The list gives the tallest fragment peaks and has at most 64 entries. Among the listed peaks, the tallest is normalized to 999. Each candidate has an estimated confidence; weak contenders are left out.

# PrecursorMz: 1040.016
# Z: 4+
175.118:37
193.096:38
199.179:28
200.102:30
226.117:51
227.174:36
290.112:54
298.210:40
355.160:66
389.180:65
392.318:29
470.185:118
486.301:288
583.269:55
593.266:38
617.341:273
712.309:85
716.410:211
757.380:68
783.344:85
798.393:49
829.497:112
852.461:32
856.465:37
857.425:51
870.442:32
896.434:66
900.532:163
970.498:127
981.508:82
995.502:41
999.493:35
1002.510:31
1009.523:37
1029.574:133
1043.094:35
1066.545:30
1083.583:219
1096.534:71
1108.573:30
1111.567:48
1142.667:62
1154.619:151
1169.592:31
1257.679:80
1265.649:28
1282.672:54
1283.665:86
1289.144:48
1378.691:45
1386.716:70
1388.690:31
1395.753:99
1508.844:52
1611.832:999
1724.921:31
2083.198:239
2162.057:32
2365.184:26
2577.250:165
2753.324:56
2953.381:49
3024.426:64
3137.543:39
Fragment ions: y9 981.508 | y10 1096.534 | b13-H2O 1386.716 | b3-H2O 389.180 | y26 3024.426 | y23 2753.324 | b2-H2O 290.112 | y15-H2O(2+) 857.425 | y25 2953.381 | y27 3137.543 | b4 593.266 | a1 193.096 | y1 175.118 | y8 852.461 | y18 2162.057 | b9-H2O 1002.510
Peptide: [Carbamidomethyl]-YSVWIGGSILASLSTFQQMWISKQEYDESGPSIVHR
Posterior probability: 35%
Close rivals: anything else [65%]
Observed mass: 4156.035 Da

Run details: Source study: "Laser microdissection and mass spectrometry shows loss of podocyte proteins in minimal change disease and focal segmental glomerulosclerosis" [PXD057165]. This one is from Homo sapiens. Sample conditions: material: kidney glomeruli (laser-microdissected, FFPE biopsy); clinical group: membranous nephropathy. The protein sample was treated with trypsin for digestion. The mass spectrometer used for acquisition was Q Exactive.